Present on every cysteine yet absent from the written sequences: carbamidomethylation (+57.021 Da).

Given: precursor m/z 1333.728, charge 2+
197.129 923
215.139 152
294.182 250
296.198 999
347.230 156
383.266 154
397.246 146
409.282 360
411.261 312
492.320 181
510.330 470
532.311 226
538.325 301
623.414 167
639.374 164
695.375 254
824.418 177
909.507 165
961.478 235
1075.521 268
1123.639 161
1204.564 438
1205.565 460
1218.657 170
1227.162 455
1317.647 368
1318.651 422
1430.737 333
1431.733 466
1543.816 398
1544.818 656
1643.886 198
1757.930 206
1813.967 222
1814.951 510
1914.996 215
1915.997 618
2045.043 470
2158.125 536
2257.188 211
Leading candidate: LTPVVLETGNVLLIENHEYGQSLK (0.99)
Monoisotopic mass: 2665.4327 Da
Explained intensity: 72%
Backbone bonds with an ion: 15 of 23
Explained peaks: 296.20 is int(PVV), 197.13 is b2-H2O, 1544.82 is y13+i, 510.33 is b5, 1431.73 is y12+i, 1205.57 is y10+i, 1204.56 is y10, 1318.65 is y11+i, 1543.82 is y13, 1317.65 is y11, 409.28 is int(PVVL), 1430.74 is y12, 411.26 is b4, 538.33 is int(PVVLE), 1075.52 is y9, 695.38 is y6, 294.18 is b3-H2O, 961.48 is y8, 532.31 is y5, 1915.00 is y17, 492.32 is b5-H2O, 824.42 is y7, 623.41 is b6, 639.37 is int(PVVLET), 1123.64 is b11, 347.23 is y3, 383.27 is a4, 215.14 is b2, 397.25 is int(TPVV)

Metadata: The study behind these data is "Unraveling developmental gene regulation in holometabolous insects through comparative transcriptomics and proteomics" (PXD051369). The specimen is from Bombyx mori. Digestion of the proteins employed trypsin. Tandem mass spectra were obtained on Orbitrap Exploris 480 by means of HCD fragmentation.